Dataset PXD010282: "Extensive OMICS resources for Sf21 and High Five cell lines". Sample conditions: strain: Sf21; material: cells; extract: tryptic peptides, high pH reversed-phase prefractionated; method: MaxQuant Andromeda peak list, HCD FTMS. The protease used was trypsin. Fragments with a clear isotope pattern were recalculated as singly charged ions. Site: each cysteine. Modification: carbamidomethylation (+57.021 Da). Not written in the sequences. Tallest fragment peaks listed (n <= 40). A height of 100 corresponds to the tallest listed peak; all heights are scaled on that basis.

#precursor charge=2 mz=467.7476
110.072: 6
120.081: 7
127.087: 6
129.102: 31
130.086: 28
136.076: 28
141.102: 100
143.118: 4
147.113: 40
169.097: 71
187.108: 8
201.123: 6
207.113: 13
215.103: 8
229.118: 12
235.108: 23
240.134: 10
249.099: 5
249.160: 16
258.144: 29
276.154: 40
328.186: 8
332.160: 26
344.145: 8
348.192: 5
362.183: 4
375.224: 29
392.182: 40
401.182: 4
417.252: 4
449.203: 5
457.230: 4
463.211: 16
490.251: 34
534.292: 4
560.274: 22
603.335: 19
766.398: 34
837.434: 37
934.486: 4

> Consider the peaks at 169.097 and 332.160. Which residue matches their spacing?
Subtraction gives 163.063, which matches the residue mass of tyrosine (Y) (163.063).

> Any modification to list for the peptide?
No modification to report.

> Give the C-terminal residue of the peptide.
Lysine, symbol K.

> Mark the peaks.
147.11 (y1) | 276.15 (y2) | 375.22 (y3) | 490.25 (y4) | 603.34 (y5) | 766.40 (y6) | 837.43 (y7) | 169.10 (b2) | 332.16 (b3) | 560.27 (b5) | 129.10 (y1-H2O) | 130.09 (y1-NH3) | 258.14 (y2-H2O) | 141.10 (a2) | 934.49 (parent) | 187.11 (internal DV-CO) | 201.12 (internal ID-CO) | 207.11 (internal AY-CO) | 215.10 (internal DV) | 229.12 (internal ID) | 235.11 (internal AY) | 328.19 (internal IDV) | 344.15 (internal DVE) | 348.19 (internal AYI) | 392.18 (internal YID) | 457.23 (internal IDVE) | 136.08 (immonium Y)

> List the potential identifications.
1. PAYIDVEK [very strong, 99%]